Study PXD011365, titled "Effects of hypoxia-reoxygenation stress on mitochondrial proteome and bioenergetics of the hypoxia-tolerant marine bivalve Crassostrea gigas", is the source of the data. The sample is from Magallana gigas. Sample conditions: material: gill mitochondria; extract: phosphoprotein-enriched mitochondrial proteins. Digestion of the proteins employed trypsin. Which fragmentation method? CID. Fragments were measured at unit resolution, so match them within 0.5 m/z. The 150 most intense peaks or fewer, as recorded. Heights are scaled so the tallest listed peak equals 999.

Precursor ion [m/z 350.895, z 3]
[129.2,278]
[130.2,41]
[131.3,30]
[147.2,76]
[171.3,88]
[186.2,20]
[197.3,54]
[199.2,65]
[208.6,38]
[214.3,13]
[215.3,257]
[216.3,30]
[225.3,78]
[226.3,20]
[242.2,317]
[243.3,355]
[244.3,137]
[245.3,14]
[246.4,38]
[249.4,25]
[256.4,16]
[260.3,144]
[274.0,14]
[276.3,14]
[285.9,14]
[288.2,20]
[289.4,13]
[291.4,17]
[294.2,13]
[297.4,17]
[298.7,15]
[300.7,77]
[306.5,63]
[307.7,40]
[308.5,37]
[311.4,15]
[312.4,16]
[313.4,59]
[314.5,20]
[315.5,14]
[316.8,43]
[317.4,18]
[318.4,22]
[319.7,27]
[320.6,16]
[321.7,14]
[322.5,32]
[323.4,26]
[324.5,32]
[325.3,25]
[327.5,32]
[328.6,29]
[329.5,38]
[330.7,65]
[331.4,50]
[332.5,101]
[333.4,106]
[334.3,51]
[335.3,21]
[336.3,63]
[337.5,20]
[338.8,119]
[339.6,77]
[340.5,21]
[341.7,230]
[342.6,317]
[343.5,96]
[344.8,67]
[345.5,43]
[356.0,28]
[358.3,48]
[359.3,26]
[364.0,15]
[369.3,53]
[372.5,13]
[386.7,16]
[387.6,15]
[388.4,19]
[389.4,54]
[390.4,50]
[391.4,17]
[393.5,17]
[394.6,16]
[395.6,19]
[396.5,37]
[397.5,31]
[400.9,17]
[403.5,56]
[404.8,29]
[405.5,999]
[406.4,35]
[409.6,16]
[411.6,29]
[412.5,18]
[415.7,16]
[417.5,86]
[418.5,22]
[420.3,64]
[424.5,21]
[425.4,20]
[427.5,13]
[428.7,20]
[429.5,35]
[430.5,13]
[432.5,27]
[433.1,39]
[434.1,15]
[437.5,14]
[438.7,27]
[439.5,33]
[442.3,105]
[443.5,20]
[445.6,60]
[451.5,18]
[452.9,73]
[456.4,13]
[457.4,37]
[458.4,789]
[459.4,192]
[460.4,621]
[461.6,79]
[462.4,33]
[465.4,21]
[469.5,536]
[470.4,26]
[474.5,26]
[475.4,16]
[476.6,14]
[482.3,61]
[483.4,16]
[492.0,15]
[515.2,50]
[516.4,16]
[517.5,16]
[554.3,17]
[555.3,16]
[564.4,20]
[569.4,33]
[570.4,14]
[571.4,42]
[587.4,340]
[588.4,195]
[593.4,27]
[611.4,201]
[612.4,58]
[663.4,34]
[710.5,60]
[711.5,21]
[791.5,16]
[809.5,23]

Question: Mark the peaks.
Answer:
  129.2 y1-H2O
  147.2 y1
  171.3 b3^2+
  242.2 b2
  405.5 y7^2+
  469.5 y8^2+
  482.3 y4
  483.4 y4 iso1
  569.4 b5
  570.4 b5 iso1
  611.4 y5
  612.4 y5 iso1
  710.5 y6
  711.5 y6 iso1
  809.5 y7

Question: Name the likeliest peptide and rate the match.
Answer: IKVVEHVVK - confident

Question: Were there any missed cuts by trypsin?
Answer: 1, C-terminal to K2.

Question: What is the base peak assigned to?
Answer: m/z 405.5 is due to y7^2+, that is, the last 7 residues (VVEHVVK), charge 2+.

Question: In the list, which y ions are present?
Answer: y1, y4, y5, y6, y7 and y8.